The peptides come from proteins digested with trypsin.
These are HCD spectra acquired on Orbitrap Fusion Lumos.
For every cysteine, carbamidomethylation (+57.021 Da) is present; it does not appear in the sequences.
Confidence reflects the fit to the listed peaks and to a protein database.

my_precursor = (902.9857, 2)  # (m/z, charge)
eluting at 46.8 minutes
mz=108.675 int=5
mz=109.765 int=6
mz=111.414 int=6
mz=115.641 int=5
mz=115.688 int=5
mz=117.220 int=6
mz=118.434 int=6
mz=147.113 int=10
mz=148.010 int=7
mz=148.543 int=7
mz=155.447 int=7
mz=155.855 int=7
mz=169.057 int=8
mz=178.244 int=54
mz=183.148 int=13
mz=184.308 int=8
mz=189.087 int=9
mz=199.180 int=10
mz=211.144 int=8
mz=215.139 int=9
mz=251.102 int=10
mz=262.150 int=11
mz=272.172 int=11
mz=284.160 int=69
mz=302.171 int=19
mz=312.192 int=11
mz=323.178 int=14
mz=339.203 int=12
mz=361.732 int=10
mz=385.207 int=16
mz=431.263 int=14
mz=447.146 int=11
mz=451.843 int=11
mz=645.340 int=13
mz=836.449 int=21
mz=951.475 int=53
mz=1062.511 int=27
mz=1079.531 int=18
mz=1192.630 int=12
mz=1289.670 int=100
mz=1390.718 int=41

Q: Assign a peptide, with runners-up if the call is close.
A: {"TSLITPIQDEIYNAVK": "high, 99%"}

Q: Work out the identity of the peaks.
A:
147.113: y1
183.148: int(PI-CO)
189.087: b2
211.144: int(PI)
215.139: int(IT)
284.160: b3-H2O
302.171: b3
312.192: int(ITP)
339.203: int(PIQ)
431.263: y4
645.340: y11++
836.449: y7
951.475: y8
1062.511: y9-NH3
1079.531: y9
1289.670: y11
1390.718: y12

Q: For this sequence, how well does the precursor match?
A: Against the calculated m/z of 902.9882, the error is -2.8 ppm.

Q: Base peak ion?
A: At m/z 1289.670: y11, corresponding to the last 11 residues (PIQDEIYNAVK), charge 1+.

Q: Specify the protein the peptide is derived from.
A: Outer membrane protein H (PI172_0086, A0AAD1BFQ7), residues 116 to 131 (not unique: other genes encoding it, 4).

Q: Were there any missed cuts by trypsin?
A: None were missed.